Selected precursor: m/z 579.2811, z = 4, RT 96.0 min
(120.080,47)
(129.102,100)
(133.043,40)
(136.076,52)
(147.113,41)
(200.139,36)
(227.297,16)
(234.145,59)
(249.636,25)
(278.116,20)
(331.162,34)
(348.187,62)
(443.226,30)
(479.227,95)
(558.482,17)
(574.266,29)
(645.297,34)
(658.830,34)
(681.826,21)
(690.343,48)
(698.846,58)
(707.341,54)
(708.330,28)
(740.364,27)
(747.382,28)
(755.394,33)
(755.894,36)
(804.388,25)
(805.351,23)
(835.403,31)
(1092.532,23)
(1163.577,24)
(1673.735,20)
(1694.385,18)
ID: AKQDMAC(cam)LIREYQEVMNSK 0.99
Theoretical neutral mass: 2313.0916 Da
Precursor mass error: +1.6 ppm
Explained intensity: 76%
Bonds covered: 13 of 18
Measured neutral mass: 2313.095 Da
Fragment annotation: 147.113 = y1+ | 234.145 = y2+ | 348.187 = y3+ | 479.227 = y4+ | 707.341 = y6+ | 835.403 = y7+ | 698.846 = y11++ | 755.394 = y12++ | 200.139 = b2+ | 443.226 = b4+ | 574.266 = b5+ | 645.297 = b6+ | 658.830 = b11++ | 740.364 = b12++ | 804.388 = b13++ | 129.102 = y1-H2O+ | 331.162 = y3-NH3+ | 690.343 = y11-NH3++ | 133.043 = C(cam) immonium | 136.076 = Y immonium | 755.894 = y12++ iso1

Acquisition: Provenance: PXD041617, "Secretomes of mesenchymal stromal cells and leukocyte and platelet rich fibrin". The sample material stems from Homo sapiens. Conditions of this sample: material: L-PRF conditioned medium; extract: conditioned medium, 3 kDa ultrafiltration. Digestion was done with trypsin. Setup: LTQ Orbitrap Elite, HCD.